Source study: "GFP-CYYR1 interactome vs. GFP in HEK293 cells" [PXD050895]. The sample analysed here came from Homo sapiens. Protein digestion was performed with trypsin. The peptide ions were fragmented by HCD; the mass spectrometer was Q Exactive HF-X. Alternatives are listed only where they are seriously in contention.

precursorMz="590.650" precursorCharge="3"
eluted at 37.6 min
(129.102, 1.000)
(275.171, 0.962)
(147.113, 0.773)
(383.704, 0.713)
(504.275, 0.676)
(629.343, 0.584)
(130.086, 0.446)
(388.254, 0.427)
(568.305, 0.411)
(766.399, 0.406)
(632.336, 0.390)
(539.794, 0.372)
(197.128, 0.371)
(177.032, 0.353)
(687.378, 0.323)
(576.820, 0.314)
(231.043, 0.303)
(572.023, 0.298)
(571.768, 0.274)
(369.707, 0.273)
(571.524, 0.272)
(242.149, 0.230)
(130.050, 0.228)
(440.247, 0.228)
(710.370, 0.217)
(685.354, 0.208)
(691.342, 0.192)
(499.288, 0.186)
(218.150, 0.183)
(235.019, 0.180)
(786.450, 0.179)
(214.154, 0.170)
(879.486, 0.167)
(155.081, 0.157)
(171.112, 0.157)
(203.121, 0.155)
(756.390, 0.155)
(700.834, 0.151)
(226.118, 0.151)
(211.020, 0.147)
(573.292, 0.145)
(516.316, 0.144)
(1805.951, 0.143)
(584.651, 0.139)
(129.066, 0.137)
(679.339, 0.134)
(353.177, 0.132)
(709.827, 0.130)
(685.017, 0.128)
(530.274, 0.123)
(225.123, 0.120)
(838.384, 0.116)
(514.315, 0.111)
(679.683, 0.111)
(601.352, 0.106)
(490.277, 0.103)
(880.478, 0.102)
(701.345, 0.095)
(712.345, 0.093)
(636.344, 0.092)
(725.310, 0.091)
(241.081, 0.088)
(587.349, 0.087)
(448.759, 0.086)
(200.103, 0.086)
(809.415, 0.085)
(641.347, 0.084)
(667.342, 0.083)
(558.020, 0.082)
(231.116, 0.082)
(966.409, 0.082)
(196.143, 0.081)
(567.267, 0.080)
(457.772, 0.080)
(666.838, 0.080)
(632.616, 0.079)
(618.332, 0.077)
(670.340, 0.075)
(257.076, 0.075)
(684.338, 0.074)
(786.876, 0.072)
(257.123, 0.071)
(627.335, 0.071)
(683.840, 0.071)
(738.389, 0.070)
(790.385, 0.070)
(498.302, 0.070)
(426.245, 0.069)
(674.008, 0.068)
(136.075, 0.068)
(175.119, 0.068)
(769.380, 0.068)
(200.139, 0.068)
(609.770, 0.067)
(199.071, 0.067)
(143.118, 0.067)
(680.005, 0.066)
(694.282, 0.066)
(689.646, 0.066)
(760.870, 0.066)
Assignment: QLQEEDLKAQAQLQK
Est. probability: 0.99
Modified residues: none | Formula: C75H128N22O27 | Calculated monoisotopic mass: 1768.9319 Da | Backbone bonds with an ion: 10 of 14 | Protein match: Coiled-coil domain-containing protein 50 (CCDC50, Q8IVM0) | Taxon: Homo sapiens
Peak assignments:
mz,ion
147.113,y1 +K
275.171,y2 +Q
388.254,y3 +L
516.316,y4 +Q
587.349,y5 +A
786.450,y7 +AQ
457.772,y8^2+ +K
514.315,y9^2+ +L
636.344,y11^2+ +ED
242.149,b2 +QL
129.102,y1-H2O
130.086,y1-NH3
498.302,y4-H2O
499.288,y4-NH3
756.390,y13-NH3^2+
225.123,b2-NH3
353.177,b3-NH3
725.310,b6-H2O
838.384,b7-H2O
214.154,a2
584.651,parent-H2O^3+